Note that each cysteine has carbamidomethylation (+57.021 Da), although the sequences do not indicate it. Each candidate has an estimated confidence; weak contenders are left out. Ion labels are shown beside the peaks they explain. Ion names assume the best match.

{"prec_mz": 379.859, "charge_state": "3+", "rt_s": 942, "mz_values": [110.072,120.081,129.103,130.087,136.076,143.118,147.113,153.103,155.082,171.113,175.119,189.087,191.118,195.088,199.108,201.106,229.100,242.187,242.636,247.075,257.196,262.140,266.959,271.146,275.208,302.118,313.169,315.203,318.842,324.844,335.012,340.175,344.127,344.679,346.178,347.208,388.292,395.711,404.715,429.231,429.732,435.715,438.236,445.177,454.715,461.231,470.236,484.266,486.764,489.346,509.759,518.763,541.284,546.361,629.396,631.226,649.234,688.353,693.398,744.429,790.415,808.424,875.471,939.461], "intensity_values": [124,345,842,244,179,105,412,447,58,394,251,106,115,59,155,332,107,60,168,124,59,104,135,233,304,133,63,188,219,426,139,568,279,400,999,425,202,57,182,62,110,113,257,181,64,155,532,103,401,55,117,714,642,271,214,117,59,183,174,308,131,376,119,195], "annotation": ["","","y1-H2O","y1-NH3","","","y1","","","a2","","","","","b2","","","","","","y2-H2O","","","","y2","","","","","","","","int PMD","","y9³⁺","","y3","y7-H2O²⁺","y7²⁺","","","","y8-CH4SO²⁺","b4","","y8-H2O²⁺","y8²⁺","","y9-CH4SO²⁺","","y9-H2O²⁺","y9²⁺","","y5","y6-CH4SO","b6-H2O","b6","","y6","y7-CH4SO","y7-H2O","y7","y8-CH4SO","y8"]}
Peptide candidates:
1. TPMDM(+15.99)GTIKK: 0.99
Modifications: oxidation on M5; Molecular formula: C47H84N12O16S2; Monoisotopic mass: 1136.5570 Da

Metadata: The sample analysed here came from Homo sapiens. Digestion of the proteins employed trypsin. How were the ions fragmented? By HCD.